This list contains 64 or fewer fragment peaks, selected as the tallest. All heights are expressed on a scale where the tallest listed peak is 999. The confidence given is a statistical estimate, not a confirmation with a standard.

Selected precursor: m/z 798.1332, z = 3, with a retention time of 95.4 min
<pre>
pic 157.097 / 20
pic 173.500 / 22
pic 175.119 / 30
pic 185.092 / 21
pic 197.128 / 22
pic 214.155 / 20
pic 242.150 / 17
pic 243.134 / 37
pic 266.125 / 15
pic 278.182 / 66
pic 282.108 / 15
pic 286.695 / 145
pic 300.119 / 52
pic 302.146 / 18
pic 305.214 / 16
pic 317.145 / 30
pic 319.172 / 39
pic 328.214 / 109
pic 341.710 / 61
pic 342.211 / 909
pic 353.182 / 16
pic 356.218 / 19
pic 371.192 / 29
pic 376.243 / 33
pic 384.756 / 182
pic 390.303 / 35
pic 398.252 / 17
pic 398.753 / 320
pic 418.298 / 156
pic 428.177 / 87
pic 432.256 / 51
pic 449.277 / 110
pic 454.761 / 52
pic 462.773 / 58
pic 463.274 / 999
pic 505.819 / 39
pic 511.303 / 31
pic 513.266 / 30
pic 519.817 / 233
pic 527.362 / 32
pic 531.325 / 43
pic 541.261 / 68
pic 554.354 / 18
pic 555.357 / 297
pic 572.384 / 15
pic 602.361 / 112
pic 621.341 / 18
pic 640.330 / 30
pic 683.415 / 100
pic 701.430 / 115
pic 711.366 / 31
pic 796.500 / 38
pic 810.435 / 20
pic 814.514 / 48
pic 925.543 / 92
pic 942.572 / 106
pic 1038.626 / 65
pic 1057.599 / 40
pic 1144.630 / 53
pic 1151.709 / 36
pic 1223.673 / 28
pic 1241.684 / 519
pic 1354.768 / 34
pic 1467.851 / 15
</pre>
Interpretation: [TMTpro]-IHQIELIPSDQLVAVISGR
How sure: firm
Formula: C101[13C]7H183N27[15N]2O31
Monoisotopic mass: 2391.3810 Da
Protein: Serine/threonine-protein kinase MRCK alpha (Cdc42bpa, O54874)
Protein positions: 1268-1286
Observed mass: 2391.378 Da
Interpreted peaks: 157.097 is PS-28 internal, 175.119 is y1, 185.092 is PS internal, 214.155 is QI-28 internal, 242.150 is QI internal, 243.134 is IE internal, 266.125 is HQ internal, 278.182 is b2^2, 282.108 is PSD-18 internal, 300.119 is PSD internal, 302.146 is y3-17, 305.214 is intact tag, 319.172 is y3, 342.211 is b3^2, 353.182 is QIE-18 internal, 356.218 is IEL internal, 371.192 is QIE internal, 390.303 is a1, 398.753 is b4^2, 418.298 is b1, 428.177 is PSDQ internal, 432.256 is y4, 454.761 is b5-17^2, 463.274 is b5^2, 511.303 is b6-17^2, 519.817 is b6^2, 527.362 is a2, 531.325 is y5, 541.261 is PSDQL internal, 555.357 is b2, 602.361 is y6, 621.341 is y12^2, 640.330 is PSDQLV internal, 683.415 is b3, 701.430 is y7, 796.500 is b4, 814.514 is y8, 925.543 is b5, 942.572 is y9, 1038.626 is b6, 1057.599 is y10, 1144.630 is y11, 1151.709 is b7, 1223.673 is y12-18, 1241.684 is y12, 1354.768 is y13, 1467.851 is y14

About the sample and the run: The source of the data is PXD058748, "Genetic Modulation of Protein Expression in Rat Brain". This sample is of Rattus norvegicus origin. The sample: material: whole brain. Digestion protease: trypsin. Spectra from Orbitrap Fusion, fragmentation method HCD.